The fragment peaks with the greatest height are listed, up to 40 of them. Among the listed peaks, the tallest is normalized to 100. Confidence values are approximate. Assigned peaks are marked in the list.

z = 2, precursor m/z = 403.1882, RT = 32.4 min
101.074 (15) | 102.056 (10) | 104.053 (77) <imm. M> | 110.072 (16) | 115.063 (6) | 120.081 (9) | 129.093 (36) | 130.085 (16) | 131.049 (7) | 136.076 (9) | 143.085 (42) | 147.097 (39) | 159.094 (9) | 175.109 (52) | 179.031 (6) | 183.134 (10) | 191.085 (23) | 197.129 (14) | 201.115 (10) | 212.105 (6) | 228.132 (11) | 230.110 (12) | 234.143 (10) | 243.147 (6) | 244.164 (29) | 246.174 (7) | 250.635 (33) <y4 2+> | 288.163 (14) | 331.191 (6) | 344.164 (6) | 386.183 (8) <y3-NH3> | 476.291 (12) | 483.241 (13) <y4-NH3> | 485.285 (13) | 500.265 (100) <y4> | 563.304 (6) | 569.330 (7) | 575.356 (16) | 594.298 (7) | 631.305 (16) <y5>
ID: SSMPPMR (0.80) or something else (0.20)

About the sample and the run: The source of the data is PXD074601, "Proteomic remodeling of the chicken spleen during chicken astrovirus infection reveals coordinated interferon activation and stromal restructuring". Sample species: Gallus gallus. Enzyme used for proteolysis: trypsin. Data acquired on Q Exactive.